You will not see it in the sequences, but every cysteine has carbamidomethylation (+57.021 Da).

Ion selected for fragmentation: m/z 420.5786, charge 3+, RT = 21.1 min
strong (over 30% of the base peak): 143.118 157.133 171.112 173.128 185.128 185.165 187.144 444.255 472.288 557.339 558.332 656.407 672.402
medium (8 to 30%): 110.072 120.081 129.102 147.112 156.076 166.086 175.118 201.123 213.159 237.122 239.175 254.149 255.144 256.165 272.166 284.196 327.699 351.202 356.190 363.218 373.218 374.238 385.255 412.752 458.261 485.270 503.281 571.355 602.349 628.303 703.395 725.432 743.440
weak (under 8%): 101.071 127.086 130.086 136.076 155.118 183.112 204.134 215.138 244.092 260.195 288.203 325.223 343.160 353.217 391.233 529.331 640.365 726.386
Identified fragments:
mz,ion
147.112,y1
260.195,y2
374.238,y3
503.281,y4
602.349,y5
703.395,y6
458.261,b4
129.102,y1-H2O
130.086,y1-NH3
485.270,y4-H2O
640.365,b6-H2O
Ranked matches:
* KLSEVTVENLK - almost certain
Molecular formula: C55H98N14O19 | Calculated monoisotopic mass: 1258.7133 Da | Explained intensity: 10% | Cleavages seen: 7 of 10 | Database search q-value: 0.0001

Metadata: Species: Arabidopsis thaliana. Sample details: material: anthers; time: flower stage 12-15; genotype: wild type; extract: anti-FLAG immunoprecipitation. Peptides were generated by digestion with trypsin. Spectra were acquired by HCD fragmentation; the instrument was LTQ.